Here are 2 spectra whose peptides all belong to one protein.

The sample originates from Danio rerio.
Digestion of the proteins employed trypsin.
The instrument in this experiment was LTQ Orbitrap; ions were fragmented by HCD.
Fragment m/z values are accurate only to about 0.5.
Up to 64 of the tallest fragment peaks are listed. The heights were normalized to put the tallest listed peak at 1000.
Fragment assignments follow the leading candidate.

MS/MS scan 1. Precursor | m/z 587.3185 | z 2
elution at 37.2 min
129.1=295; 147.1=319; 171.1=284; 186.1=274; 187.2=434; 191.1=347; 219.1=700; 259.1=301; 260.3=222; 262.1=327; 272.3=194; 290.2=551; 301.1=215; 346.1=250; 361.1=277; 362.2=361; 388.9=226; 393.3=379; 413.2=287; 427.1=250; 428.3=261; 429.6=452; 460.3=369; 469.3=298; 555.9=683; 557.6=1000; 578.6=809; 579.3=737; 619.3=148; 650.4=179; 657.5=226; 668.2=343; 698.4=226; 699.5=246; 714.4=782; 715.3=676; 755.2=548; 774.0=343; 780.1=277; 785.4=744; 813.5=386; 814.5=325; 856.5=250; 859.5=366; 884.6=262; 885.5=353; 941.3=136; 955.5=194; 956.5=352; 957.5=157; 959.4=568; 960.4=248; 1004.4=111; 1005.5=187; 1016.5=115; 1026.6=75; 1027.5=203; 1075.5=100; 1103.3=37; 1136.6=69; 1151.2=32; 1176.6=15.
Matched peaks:
y1	147.1
y4	428.3
y8	714.4
y9	813.5
y10	884.6
y11	955.5
y12	1026.6
b2	219.1
b3	290.2
b4	361.1
b5	460.3
b12	1027.5
y1-18	129.1
y11-18^2	469.3
a2	191.1
a3	262.1
precursor-18^2	578.6
precursor-17^2	579.3
Assignment: M(+15.99)AAAVGAASPALK 99%

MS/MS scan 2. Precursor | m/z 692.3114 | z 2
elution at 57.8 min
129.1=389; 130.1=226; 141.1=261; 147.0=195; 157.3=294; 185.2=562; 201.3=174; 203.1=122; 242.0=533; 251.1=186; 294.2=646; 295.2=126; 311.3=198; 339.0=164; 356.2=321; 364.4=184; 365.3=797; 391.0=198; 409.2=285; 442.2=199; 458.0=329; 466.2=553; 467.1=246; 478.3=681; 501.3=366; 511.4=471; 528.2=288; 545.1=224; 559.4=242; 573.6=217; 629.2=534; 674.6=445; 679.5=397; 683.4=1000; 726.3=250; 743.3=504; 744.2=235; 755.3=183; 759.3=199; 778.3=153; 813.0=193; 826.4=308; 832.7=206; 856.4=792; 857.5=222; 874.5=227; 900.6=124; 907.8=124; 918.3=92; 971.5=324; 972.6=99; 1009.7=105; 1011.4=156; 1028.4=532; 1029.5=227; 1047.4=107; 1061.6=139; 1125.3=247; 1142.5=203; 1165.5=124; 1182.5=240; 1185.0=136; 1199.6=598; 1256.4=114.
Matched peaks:
y1	147.0
y2	294.2
y3	409.2
y4	466.2
y5	629.2
y6	743.3
y7	856.4
y8	971.5
y9	1028.4
y10	1142.5
y11	1199.6
b2	185.2
b3	242.0
b4	356.2
b6	528.2
b8	755.3
b9	918.3
y1-18	129.1
y6-17	726.3
y9-17	1011.4
y11-17	1182.5
precursor-18^2	683.4
y6 iso1	744.2
y7 iso1	857.5
y8 iso1	972.6
y9 iso1	1029.5
Assignment: (+26.02)-TGGNGDLNYGDFK 85%; something else 15%

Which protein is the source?
Apolipoprotein Bb, tandem duplicate 1 isoform X1 (apobb.1, A0A8M2B7H0).